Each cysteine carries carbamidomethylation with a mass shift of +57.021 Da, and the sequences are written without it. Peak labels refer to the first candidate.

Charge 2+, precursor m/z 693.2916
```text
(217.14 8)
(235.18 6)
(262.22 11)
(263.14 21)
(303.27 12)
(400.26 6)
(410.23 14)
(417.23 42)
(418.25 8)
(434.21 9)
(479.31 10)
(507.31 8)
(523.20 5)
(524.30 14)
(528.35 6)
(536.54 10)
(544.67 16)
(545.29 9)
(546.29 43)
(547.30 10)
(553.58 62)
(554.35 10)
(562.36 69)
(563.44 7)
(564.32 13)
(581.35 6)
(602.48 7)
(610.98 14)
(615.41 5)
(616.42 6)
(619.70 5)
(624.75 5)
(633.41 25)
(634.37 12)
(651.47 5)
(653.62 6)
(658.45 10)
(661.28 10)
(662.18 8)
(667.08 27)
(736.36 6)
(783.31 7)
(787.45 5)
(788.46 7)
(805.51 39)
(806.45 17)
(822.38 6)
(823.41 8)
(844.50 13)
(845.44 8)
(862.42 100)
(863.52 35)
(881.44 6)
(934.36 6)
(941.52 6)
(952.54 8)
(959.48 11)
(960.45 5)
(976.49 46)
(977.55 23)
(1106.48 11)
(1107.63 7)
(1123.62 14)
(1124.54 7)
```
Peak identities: 235.18 [a2], 263.14 [b2], 303.27 [y2], 400.26 [y3-NH3], 410.23 [b3], 417.23 [y3], 418.25 [y3 M+1], 507.31 [b4-NH3], 524.30 [b4], 528.35 [y4-H2O], 546.29 [y4], 547.30 [y4 M+1], 562.36 [y10(2+)], 564.32 [b5-NH3], 581.35 [b5], 610.98 [y11-H2O(2+)], 615.41 [y5-H2O], 616.42 [y5-NH3], 633.41 [y5], 634.37 [y5 M+1], 736.36 [b7-NH3], 787.45 [y7-H2O], 788.46 [y7-NH3], 805.51 [y7], 806.45 [y7 M+1], 822.38 [b8-H2O], 823.41 [b8-NH3], 844.50 [y8-H2O], 862.42 [y8], 863.52 [y8 M+1], 941.52 [a9], 952.54 [b9-NH3], 959.48 [y9-NH3], 960.45 [y9-NH3 M+1], 976.49 [y9], 977.55 [y9 M+1], 1106.48 [y10-NH3], 1107.63 [y10-NH3 M+1], 1123.62 [y10], 1124.54 [y10 M+1]
Interpretation: FDFNGDGSENQR
Estimated probability: 0.99
Other contenders: none in contention
Elemental formula: C57H80N18O23
Error: +3.1 ppm
Share of listed intensity explained: 73%
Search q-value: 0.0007
Protein: SPRY domain-containing SOCS box protein (S5RAK9)
Residues: 20-31
Precursor neutral mass: 1384.569 Da
Order not shown by the fragments: F1-D2, D6-G7, Q11-R12

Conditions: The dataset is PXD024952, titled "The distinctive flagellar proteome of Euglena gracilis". The biological source of the sample is Euglena gracilis. Sample conditions: strain: Z1; medium: Hutner's medium; material: flagellar fraction. Enzyme: trypsin. The fragmentation method was CID, and the measurements were made on LTQ Orbitrap Velos. Fragments were measured at unit resolution, so match them within 0.5 m/z.